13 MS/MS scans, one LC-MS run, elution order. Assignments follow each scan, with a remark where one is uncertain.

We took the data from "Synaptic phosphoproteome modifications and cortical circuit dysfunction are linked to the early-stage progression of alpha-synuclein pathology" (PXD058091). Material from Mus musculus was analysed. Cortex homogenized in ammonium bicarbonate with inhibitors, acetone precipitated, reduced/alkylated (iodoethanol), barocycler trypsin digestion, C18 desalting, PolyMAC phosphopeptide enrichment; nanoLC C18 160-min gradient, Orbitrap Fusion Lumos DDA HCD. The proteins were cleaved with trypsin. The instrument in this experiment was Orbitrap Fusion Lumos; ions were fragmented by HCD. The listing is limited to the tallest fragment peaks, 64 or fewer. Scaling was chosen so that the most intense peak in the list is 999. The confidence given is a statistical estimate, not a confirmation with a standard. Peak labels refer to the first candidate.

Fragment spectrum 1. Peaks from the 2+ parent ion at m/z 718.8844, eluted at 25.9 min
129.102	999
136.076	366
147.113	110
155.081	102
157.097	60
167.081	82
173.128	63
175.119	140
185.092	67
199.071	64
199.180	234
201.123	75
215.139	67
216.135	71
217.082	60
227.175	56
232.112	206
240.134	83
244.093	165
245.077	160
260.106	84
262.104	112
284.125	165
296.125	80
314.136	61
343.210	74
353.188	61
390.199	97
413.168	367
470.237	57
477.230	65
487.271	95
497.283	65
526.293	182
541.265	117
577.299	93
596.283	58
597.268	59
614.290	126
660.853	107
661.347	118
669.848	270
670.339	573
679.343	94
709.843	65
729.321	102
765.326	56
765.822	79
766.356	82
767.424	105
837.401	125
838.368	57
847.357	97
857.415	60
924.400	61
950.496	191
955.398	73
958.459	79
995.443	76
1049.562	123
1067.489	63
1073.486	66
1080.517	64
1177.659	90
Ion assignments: 147.113 -> y1, 950.496 -> y9, 1049.562 -> y10, 1177.659 -> y11, 260.106 -> b2, 487.271 -> b4, 129.102 -> y1-H2O, 201.123 -> y2-NH3, 232.112 -> a2, 136.076 -> imm. Y
Proposed peptide: C[+57.0215]VKVLAGQEYAAK
Confidence in the match: 0.90
Intensity explained: 29%
Backbone bonds with an ion: 4 of 12
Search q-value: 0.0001
Taxon: Mus musculus
Order taken from the database: C1-V2, L5-A12

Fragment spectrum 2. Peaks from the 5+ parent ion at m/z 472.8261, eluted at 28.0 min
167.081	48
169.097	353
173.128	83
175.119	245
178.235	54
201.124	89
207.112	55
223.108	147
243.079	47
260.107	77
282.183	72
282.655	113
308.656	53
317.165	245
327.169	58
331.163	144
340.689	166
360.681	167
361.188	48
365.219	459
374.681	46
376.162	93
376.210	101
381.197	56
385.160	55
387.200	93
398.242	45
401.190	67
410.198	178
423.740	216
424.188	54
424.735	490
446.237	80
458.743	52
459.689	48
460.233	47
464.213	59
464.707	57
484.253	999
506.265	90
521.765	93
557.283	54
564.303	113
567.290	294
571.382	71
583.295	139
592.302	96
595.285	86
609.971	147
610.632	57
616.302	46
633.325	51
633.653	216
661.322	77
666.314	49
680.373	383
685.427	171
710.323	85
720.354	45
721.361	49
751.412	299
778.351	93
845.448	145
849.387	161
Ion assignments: 175.119 -> y1, 446.237 -> y4, 583.295 -> y5, 720.354 -> y6, 360.681 -> y6^2+, 458.743 -> y8^2+, 666.314 -> y19^3+, 201.124 -> b2, 521.765 -> y10-H3PO4^2+, 557.283 -> y11-H3PO4^2+, 173.128 -> a2
Proposed peptide: LSYAGGRPPSYAGS[+79.9663]PVHHAAER
Confidence in the match: 0.85
Intensity explained: 13%
Backbone bonds with an ion: 7 of 21
Taxon: Mus musculus
Order taken from the database: L1-S2, A4-S14, P15-V16, A19-E21

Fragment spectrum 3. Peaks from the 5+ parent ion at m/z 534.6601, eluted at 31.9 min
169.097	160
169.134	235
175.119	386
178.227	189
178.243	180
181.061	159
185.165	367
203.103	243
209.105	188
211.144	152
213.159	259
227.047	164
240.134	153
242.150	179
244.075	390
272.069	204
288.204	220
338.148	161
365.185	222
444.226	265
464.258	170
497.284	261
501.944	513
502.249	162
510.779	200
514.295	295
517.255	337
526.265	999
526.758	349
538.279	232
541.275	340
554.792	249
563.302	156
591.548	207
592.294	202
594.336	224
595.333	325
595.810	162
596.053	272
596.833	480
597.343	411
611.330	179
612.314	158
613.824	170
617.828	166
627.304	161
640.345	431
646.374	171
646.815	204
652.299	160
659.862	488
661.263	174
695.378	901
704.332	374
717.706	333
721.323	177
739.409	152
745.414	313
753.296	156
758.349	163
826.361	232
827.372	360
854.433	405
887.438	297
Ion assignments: 541.275 -> y4, 640.345 -> y5, 739.409 -> y6, 854.433 -> y7, 596.833 -> y10^2+, 646.374 -> y11^2+, 745.414 -> y13^2+, 497.284 -> y13^3+, 272.069 -> b2-H2O
Proposed peptide: EC[+57.0215]TEGEHAEHPTVPLKDVVEQHK
Confidence in the match: 0.90
Intensity explained: 16%
Backbone bonds with an ion: 7 of 22
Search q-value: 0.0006
Order taken from the database: E1-H10, P11-T12, P14-K16, E20-K23

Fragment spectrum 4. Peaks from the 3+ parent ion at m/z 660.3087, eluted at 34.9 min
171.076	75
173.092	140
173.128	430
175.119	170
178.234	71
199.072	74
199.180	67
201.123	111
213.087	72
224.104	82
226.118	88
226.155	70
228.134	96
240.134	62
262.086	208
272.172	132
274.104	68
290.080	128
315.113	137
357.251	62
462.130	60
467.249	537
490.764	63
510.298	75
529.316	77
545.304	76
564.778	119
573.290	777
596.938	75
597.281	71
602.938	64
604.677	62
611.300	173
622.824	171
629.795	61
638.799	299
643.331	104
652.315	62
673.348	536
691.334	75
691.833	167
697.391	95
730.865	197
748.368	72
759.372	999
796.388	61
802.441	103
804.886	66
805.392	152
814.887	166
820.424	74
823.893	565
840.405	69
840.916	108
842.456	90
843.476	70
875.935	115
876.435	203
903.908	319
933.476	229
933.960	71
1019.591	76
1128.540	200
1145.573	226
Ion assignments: 175.119 -> y1, 272.172 -> y2, 529.316 -> y4, 467.249 -> y7^2+, 1145.573 -> y9, 573.290 -> y9^2+, 622.824 -> y10^2+, 673.348 -> y11^2+, 730.865 -> y12^2+, 759.372 -> y13^2+, 823.893 -> y14^2+, 903.908 -> y15^2+, 602.938 -> y15^3+, 173.092 -> b2, 1128.540 -> y9-NH3, 564.778 -> y9-NH3^2+, 814.887 -> y14-H2O^2+, 315.113 -> b3-H2O, 173.128 -> TV-CO internal, 201.123 -> TV internal, 213.087 -> PD internal, 262.086 -> TC[+57.0215] internal, 274.104 -> GDT internal, 290.080 -> C[+57.0215]E internal, 462.130 -> C[+57.0215]EGD internal
Proposed peptide: ATC[+57.0215]EGDTVPDFQETRPR
Confidence in the match: 0.90
Intensity explained: 64%
Backbone bonds with an ion: 11 of 16
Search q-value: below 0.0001
Taxon: Mus musculus
Order taken from the database: A1-T2, P9-D10, F11-E13, T14-R15

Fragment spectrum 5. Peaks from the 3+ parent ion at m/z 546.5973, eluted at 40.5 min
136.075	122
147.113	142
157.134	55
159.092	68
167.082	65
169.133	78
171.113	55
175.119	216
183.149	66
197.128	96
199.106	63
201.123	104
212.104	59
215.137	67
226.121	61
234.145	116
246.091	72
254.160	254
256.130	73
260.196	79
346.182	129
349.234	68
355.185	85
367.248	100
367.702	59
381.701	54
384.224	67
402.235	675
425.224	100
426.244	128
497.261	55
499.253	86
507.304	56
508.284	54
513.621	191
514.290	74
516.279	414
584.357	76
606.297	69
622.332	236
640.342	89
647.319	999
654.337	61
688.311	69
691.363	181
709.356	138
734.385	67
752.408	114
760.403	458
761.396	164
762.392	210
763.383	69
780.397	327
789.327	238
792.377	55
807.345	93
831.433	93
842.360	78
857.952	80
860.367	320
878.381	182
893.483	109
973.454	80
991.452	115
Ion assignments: 147.113 -> y1, 234.145 -> y2, 402.235 -> y4, 516.279 -> y5, 647.319 -> y6, 760.403 -> y7, 831.433 -> y8, 254.160 -> b2, 367.248 -> b3, 807.345 -> b7, 878.381 -> b8, 991.452 -> b9, 384.224 -> y4-H2O, 499.253 -> y5-NH3, 349.234 -> b3-H2O, 175.119 -> b3-H2O^2+, 507.304 -> b5-H3PO4, 622.332 -> b6-H3PO4, 709.356 -> b7-H3PO4, 789.327 -> b7-H2O, 355.185 -> b7-H3PO4^2+, 780.397 -> b8-H3PO4, 860.367 -> b8-H2O, 893.483 -> b9-H3PO4, 973.454 -> b9-H2O, 212.104 -> NP internal, 246.091 -> MN internal, 256.130 -> PAS internal
Proposed peptide: RPIS[+79.9663]ADSAIMNPASK
Confidence in the match: 0.99
Intensity explained: 65%
Backbone bonds with an ion: 9 of 14
Order taken from the database: R1-P2, S4-S7, P12-A13

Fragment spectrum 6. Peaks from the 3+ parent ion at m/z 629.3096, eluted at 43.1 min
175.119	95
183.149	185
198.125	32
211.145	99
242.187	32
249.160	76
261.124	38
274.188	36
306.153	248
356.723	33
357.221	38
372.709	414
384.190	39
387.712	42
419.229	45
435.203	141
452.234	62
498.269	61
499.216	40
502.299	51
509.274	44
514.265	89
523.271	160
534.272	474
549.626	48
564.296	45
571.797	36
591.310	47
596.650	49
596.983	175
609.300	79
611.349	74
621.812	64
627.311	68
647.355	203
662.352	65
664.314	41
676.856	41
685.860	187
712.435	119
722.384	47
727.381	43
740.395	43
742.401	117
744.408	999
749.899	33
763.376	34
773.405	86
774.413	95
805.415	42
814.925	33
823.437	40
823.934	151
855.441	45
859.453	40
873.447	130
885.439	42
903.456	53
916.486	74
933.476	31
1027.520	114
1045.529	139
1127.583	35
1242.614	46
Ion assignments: 175.119 -> y1, 274.188 -> y2, 502.299 -> y4, 1045.529 -> b10-H3PO4, 596.650 -> parent-H3PO4^3+
Proposed peptide: IVNGSGWVS[+79.9663]YQLLDVR
Confidence in the match: 0.30
Runners-up: IVNGSGWVSY[+79.9663]QLLDVR [0.25]
The site of the modification is ambiguous.

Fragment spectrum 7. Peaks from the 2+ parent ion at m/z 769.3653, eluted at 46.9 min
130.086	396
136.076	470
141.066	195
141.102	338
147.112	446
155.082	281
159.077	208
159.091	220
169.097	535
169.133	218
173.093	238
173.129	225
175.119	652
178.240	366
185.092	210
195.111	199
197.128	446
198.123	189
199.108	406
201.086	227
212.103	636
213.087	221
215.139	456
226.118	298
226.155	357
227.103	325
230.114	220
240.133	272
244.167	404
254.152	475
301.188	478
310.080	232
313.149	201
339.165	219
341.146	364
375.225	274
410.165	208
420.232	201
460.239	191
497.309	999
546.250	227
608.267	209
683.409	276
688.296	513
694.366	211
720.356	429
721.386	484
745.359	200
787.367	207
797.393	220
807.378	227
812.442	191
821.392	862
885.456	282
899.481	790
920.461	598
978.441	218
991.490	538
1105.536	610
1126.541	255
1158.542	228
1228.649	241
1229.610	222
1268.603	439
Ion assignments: 147.112 -> y1, 244.167 -> y2, 301.188 -> y3, 497.309 -> y5, 683.409 -> y7, 812.442 -> y8, 899.481 -> y9, 1228.649 -> y12, 310.080 -> b3, 130.086 -> y1-NH3, 226.155 -> y2-H2O, 141.066 -> b2-H3PO4, 212.103 -> b3-H3PO4, 341.146 -> b4-H3PO4, 254.152 -> PVG internal
Proposed peptide: S[+79.9663]AAESISESVPVGPK
Confidence in the match: 0.90
Runners-up: SAAES[+79.9663]ISESVPVGPK [0.10]
The site of the modification is ambiguous.
Intensity explained: 29%
Backbone bonds with an ion: 8 of 14
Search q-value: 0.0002
Taxon: Mus musculus
Order taken from the database: S1-A3, E4-I6, S9-V10, P11-V12

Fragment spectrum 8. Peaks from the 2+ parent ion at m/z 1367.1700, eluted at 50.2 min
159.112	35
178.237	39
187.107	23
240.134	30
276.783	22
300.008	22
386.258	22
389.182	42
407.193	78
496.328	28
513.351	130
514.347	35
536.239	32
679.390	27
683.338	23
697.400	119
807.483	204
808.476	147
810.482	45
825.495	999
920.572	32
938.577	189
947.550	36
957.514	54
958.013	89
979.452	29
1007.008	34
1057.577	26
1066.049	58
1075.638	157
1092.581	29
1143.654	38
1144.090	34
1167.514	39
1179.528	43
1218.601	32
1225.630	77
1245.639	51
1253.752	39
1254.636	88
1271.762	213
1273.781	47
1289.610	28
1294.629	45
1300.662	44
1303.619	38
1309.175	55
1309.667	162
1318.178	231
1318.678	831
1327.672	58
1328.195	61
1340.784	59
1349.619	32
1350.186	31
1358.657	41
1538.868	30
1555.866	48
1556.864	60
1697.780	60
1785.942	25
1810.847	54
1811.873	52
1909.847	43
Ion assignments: 513.351 -> y4, 825.495 -> y7, 938.577 -> y8, 1075.638 -> y9, 1271.762 -> y11, 187.107 -> b2, 407.193 -> b4, 1167.514 -> b11, 496.328 -> y4-NH3, 807.483 -> y7-H2O, 808.476 -> y7-NH3, 920.572 -> y8-H2O, 1253.752 -> y11-H2O, 1340.784 -> y12-H3PO4, 1555.866 -> y14-H3PO4, 957.514 -> y17-H3PO4^2+, 389.182 -> b4-H2O, 1697.780 -> b16-H3PO4, 1810.847 -> b17-H3PO4, 159.112 -> a2, 1318.178 -> parent-H3PO4^2+, 1358.657 -> parent-NH3^2+, 679.390 -> PSQPIR internal, 958.013 -> y17-H3PO4^2+ isotope, 1556.864 -> y14-H3PO4 isotope
Proposed peptide: SVYGVTDETQSQS[+79.9663]PVHIPSQPIRK
Confidence in the match: 0.90
Intensity explained: 55%
Backbone bonds with an ion: 8 of 23
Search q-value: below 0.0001
Taxon: Mus musculus
Order taken from the database: S1-V2, Y3-G4, V5-S11, Q12-S13, P14-V15, P18-Q20, P21-K24

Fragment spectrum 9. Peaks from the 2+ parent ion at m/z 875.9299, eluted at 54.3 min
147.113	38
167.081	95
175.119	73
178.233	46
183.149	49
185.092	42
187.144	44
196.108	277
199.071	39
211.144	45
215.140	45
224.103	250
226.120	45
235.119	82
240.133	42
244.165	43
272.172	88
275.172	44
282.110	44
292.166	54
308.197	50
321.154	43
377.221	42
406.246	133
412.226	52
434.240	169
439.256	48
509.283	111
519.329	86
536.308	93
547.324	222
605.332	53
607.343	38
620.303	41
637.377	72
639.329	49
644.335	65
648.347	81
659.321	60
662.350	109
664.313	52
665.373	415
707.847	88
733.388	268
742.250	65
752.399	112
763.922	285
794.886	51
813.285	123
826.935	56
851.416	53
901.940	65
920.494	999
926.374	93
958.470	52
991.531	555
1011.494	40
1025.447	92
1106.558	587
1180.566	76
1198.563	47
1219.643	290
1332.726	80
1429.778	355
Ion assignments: 175.119 -> y1, 272.172 -> y2, 665.373 -> y6, 752.399 -> y7, 412.226 -> y8^2+, 920.494 -> y9, 991.531 -> y10, 1106.558 -> y11, 1219.643 -> y12, 1332.726 -> y13, 1429.778 -> y14, 763.922 -> y15^2+, 648.347 -> y6-NH3, 224.103 -> b3-H3PO4, 321.154 -> b4-H3PO4, 434.240 -> b5-H3PO4, 547.324 -> b6-H3PO4, 662.350 -> b7-H3PO4, 733.388 -> b8-H3PO4, 826.935 -> parent-H3PO4^2+, 167.081 -> SP-H2O internal, 183.149 -> PL-CO internal, 185.092 -> SP internal, 211.144 -> PL internal, 226.120 -> PQ internal, 240.133 -> APA internal, 308.197 -> PPL internal, 439.256 -> PLLD internal, 536.308 -> PPLLD internal, 607.343 -> PPLLDA internal
Proposed peptide: GS[+79.9663]PPLLDAPASPPQAPR
Confidence in the match: 0.99
Intensity explained: 70%
Backbone bonds with an ion: 12 of 16
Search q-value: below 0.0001
Taxon: Mus musculus
Order taken from the database: G1-S2, P12-A15

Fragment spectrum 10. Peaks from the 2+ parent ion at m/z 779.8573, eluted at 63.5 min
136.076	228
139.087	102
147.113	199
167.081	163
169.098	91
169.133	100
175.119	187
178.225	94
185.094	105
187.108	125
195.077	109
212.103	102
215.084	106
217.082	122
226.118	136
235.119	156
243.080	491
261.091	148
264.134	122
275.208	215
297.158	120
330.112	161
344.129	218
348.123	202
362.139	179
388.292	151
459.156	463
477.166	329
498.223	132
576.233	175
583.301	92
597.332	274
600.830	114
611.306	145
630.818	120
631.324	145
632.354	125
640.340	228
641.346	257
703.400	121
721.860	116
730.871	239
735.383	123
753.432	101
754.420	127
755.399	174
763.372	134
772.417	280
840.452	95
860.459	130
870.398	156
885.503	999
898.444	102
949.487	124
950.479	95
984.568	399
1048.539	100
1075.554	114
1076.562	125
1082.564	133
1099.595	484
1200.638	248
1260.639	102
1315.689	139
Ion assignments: 147.113 -> y1, 275.208 -> y2, 388.292 -> y3, 703.400 -> y6, 870.398 -> y7, 261.091 -> b2, 362.139 -> b3, 477.166 -> b4, 576.233 -> b5, 772.417 -> y7-H3PO4, 885.503 -> y8-H3PO4, 984.568 -> y9-H3PO4, 1099.595 -> y10-H3PO4, 1200.638 -> y11-H3PO4, 600.830 -> y11-H3PO4^2+, 243.080 -> b2-H2O, 344.129 -> b3-H2O, 459.156 -> b4-H2O, 730.871 -> parent-H3PO4^2+, 217.082 -> TD internal, 330.112 -> MTD-H2O internal, 348.123 -> MTD internal
Proposed peptide: [+42.0106]-SMTDVLS[+79.9663]AEDIKK
Confidence in the match: 0.99
Intensity explained: 52%
Backbone bonds with an ion: 9 of 12
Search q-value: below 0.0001
Taxon: Mus musculus
Order taken from the database: S1-M2, A8-D10

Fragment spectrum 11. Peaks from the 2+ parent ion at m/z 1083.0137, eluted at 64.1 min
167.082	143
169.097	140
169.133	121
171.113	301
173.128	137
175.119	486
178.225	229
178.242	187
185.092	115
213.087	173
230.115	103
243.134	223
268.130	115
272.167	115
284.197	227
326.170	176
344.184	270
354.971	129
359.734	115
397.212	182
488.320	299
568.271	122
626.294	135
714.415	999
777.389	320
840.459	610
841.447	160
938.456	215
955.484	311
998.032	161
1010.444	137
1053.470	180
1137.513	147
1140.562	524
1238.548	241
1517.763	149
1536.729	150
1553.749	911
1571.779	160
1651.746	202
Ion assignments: 175.119 -> y1, 488.320 -> y4, 714.415 -> y6, 1053.470 -> y9, 1238.548 -> y11, 1651.746 -> y15, 171.113 -> b2, 284.197 -> b3, 840.459 -> y8-H3PO4, 955.484 -> y9-H3PO4, 1140.562 -> y11-H3PO4, 1553.749 -> y15-H3PO4, 777.389 -> y15-H3PO4^2+, 167.082 -> PS-H2O internal, 185.092 -> PS internal, 230.115 -> TQ internal, 243.134 -> LE internal, 326.170 -> LET-H2O internal, 344.184 -> LET internal
Proposed peptide: AVLETPSTQGQDGS[+79.9663]PESLIR
Confidence in the match: 0.90
Intensity explained: 68%
Backbone bonds with an ion: 8 of 19
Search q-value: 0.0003
Taxon: Mus musculus
Order taken from the database: A1-V2, E4-T5, P6-Q9, G10-Q11, D12-S14, P15-E16, S17-I19

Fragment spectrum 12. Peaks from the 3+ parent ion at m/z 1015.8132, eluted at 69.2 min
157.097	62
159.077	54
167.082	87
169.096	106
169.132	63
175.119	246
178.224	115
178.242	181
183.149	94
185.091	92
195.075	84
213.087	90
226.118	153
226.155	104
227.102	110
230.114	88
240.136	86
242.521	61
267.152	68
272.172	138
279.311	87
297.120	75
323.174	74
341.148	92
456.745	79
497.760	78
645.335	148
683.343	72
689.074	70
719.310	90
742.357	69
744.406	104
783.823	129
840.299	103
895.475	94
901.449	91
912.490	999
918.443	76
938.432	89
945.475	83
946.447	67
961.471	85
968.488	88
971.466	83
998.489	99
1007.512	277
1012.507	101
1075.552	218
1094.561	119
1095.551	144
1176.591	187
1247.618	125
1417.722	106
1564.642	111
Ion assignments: 175.119 -> y1, 272.172 -> y2, 645.335 -> y6, 323.174 -> y6^2+, 744.406 -> y7, 912.490 -> y9, 456.745 -> y9^2+, 1075.552 -> y10, 1176.591 -> y11, 1247.618 -> y12, 895.475 -> y9-NH3, 213.087 -> b2-H2O, 341.148 -> b3-H2O
Proposed peptide: ETQPWSS[+79.9663]PKGSEGYLAATYPAVGQTSPR
Confidence in the match: 0.55
Runners-up: ETQPWS[+79.9663]SPKGSEGYLAATYPAVGQTSPR [0.15]; ETQPWSSPKGS[+79.9663]EGYLAATYPAVGQTSPR [0.10]; ET[+79.9663]QPWSSPKGSEGYLAATYPAVGQTSPR [0.05]
The site of the modification is ambiguous.
Taxon: Mus musculus

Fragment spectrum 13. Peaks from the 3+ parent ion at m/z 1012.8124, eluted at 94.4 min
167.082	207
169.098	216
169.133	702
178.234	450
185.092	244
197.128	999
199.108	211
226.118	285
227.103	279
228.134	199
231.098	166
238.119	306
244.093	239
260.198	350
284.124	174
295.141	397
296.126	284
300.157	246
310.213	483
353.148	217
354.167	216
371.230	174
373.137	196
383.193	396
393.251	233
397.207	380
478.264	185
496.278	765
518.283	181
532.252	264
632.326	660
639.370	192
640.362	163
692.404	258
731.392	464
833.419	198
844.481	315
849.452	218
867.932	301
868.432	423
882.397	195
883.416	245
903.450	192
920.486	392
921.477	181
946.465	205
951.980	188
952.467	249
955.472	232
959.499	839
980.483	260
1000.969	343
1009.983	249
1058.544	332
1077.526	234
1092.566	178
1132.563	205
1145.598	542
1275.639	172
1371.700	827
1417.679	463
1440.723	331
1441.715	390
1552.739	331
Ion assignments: 260.198 -> y2, 518.283 -> y4, 632.326 -> y5, 731.392 -> y6, 844.481 -> y7, 959.499 -> y8, 1145.598 -> y10, 1371.700 -> y12, 882.397 -> y15^2+, 300.157 -> b3, 397.207 -> b4, 496.278 -> b5, 371.230 -> y3-H2O, 1440.723 -> y13-H3PO4, 833.419 -> y15-H3PO4^2+, 1000.969 -> y18-H3PO4^2+, 478.264 -> b5-H2O, 692.404 -> b7-H2O, 284.124 -> DPA internal, 310.213 -> LPV internal, 373.137 -> NEE internal, 639.370 -> PVITID internal, 1441.715 -> y13-H3PO4 isotope
Proposed peptide: ADLPVITIDPAS[+79.9663]PQS[+79.9663]PESVDLVNEELK
Confidence in the match: 0.85
Runners-up: ADLPVIT[+79.9663]IDPASPQS[+79.9663]PESVDLVNEELK [0.15]
The site of the modification is ambiguous.
Intensity explained: 42%
Backbone bonds with an ion: 12 of 26
Taxon: Mus musculus
Order taken from the database: A1-L3, I6-S12, P13-S15, P16-E17, S18-V19, L26-K27